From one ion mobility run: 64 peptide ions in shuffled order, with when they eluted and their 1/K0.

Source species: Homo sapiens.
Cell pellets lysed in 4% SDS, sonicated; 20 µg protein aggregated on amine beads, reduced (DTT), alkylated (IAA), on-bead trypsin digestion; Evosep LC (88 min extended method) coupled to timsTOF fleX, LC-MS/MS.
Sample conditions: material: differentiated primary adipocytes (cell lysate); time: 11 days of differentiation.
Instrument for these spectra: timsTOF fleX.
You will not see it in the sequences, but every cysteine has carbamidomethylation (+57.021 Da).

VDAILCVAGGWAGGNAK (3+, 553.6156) RT 49.6 min; 1/K0 = 0.844
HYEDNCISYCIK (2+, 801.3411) RT 17.7 min; 1/K0 = 1.020
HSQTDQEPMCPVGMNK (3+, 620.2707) RT 8.6 min; 1/K0 = 0.783
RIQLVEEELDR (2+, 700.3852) RT 27.5 min; 1/K0 = 0.968
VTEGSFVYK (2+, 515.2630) RT 17.0 min; 1/K0 = 0.817
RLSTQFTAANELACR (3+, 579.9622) RT 25.7 min; 1/K0 = 0.868
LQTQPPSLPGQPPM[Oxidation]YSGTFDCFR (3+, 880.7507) RT 48.3 min; 1/K0 = 0.931
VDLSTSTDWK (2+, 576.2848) RT 24.8 min; 1/K0 = 0.877
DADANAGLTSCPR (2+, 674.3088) RT 6.6 min; 1/K0 = 0.906
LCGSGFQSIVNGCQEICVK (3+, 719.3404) RT 43.7 min; 1/K0 = 0.925
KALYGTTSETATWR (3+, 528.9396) RT 17.8 min; 1/K0 = 0.795
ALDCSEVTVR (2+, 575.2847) RT 11.2 min; 1/K0 = 0.861
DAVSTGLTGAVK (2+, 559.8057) RT 17.0 min; 1/K0 = 0.893
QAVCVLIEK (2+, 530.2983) RT 22.9 min; 1/K0 = 0.830
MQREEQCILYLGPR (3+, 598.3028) RT 33.8 min; 1/K0 = 0.844
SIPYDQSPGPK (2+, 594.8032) RT 9.1 min; 1/K0 = 0.878
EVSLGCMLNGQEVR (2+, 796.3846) RT 41.4 min; 1/K0 = 1.019
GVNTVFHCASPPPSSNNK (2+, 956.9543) RT 11.6 min; 1/K0 = 1.117
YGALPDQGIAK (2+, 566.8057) RT 17.9 min; 1/K0 = 0.857
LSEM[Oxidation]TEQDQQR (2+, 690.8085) RT 4.6 min; 1/K0 = 0.909
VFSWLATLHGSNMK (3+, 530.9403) RT 51.2 min; 1/K0 = 0.842
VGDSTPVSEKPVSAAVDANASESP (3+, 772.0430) RT 21.2 min; 1/K0 = 0.903
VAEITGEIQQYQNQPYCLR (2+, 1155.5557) RT 42.0 min; 1/K0 = 1.190
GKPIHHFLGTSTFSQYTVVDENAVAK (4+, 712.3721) RT 33.0 min; 1/K0 = 0.962
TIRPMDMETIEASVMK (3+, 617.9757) RT 51.1 min; 1/K0 = 0.875
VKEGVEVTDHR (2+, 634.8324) RT 4.7 min; 1/K0 = 0.906
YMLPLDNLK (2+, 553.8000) RT 46.5 min; 1/K0 = 0.883
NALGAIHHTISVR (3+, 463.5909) RT 16.3 min; 1/K0 = 0.817
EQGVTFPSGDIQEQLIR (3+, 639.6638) RT 48.2 min; 1/K0 = 0.851
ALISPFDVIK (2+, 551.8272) RT 57.3 min; 1/K0 = 0.854
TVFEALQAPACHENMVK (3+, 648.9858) RT 33.3 min; 1/K0 = 0.844
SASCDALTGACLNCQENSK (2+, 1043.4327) RT 17.2 min; 1/K0 = 1.139
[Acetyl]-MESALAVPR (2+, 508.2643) RT 40.3 min; 1/K0 = 0.859
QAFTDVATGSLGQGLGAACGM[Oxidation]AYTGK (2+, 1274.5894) RT 43.7 min; 1/K0 = 1.269
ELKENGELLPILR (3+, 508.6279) RT 44.5 min; 1/K0 = 0.769
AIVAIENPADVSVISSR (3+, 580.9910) RT 43.7 min; 1/K0 = 0.861
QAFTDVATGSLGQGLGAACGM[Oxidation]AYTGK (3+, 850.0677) RT 43.8 min; 1/K0 = 1.043
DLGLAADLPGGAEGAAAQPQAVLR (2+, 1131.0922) RT 51.6 min; 1/K0 = 1.215
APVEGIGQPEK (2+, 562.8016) RT 7.2 min; 1/K0 = 0.846
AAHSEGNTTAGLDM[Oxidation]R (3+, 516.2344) RT 4.9 min; 1/K0 = 0.758
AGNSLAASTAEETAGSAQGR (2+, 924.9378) RT 13.0 min; 1/K0 = 1.111
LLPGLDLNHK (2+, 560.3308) RT 29.5 min; 1/K0 = 0.901
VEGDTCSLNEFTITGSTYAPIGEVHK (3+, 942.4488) RT 47.5 min; 1/K0 = 1.107
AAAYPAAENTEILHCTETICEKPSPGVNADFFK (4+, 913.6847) RT 46.4 min; 1/K0 = 1.025
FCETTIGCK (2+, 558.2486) RT 8.4 min; 1/K0 = 0.854
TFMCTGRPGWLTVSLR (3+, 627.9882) RT 51.2 min; 1/K0 = 0.817
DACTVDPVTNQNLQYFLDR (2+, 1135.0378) RT 58.8 min; 1/K0 = 1.189
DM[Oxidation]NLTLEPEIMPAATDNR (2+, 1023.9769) RT 43.9 min; 1/K0 = 1.140
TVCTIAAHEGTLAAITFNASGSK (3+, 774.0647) RT 43.3 min; 1/K0 = 1.003
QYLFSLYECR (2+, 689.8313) RT 50.4 min; 1/K0 = 0.962
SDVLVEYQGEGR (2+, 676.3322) RT 21.3 min; 1/K0 = 0.922
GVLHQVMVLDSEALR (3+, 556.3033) RT 48.1 min; 1/K0 = 0.816
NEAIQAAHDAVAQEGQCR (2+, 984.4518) RT 18.5 min; 1/K0 = 1.164
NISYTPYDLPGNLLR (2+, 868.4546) RT 58.0 min; 1/K0 = 1.063
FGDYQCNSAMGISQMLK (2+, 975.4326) RT 49.8 min; 1/K0 = 1.111
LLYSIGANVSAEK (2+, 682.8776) RT 32.3 min; 1/K0 = 0.952
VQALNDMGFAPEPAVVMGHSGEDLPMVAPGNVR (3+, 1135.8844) RT 59.8 min; 1/K0 = 1.092
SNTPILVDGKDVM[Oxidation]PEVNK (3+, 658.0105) RT 22.7 min; 1/K0 = 0.839
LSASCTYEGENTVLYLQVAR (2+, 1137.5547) RT 48.7 min; 1/K0 = 1.199
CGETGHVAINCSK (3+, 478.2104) RT 5.2 min; 1/K0 = 0.781
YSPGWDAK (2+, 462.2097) RT 10.6 min; 1/K0 = 0.780
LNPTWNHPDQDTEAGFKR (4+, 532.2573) RT 17.5 min; 1/K0 = 0.803
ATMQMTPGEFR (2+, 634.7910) RT 26.3 min; 1/K0 = 0.910
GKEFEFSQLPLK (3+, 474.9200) RT 40.1 min; 1/K0 = 0.754